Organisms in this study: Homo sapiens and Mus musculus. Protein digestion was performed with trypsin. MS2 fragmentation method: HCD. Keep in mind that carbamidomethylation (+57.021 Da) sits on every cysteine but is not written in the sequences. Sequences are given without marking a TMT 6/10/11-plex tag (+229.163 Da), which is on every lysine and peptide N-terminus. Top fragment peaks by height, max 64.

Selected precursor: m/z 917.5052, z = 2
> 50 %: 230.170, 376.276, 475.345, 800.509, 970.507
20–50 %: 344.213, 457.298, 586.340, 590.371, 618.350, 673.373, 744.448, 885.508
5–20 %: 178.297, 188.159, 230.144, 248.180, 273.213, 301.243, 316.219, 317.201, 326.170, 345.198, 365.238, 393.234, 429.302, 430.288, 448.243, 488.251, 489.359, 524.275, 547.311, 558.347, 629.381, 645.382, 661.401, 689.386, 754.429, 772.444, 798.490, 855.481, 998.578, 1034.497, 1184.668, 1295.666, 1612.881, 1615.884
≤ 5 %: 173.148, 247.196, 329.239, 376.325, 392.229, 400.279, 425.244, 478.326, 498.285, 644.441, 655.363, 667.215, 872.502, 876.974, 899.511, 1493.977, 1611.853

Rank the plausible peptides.
  NIESVM(ox)DPIDVK (confidence 99%)

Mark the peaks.
230.170 = tag ion, 475.345 = y(2), 800.509 = y(5), 376.276 = y(1), 970.507 = b(7)-CH4SO, 344.213 = b(1), 885.508 = prec-CH4SO^2+, 744.448 = a(5), 586.340 = b(3), 457.298 = b(2), 673.373 = b(4), 590.371 = y(3), 772.444 = b(5), 429.302 = a(2), 1295.666 = b(10)-CH4SO, 645.382 = a(4), 1034.497 = b(7), 316.219 = a(1), 855.481 = b(6)-CH4SO, 558.347 = a(3), 326.170 = DPI internal, 998.578 = y(7)-CH4SO, 754.429 = b(5)-H2O, 1184.668 = y(9)-CH4SO, 655.363 = b(4)-H2O

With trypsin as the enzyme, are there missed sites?
The peptide contains none.

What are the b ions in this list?
b1, b2, b3, b4, b5 and b7.

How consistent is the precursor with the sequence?
Error in ppm: -0.1 (calculated m/z 917.5052).

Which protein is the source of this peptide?
Glypican-4 (GPC4, O75487, Homo sapiens), residues 307 to 318 (other genes whose proteins hold it: 3).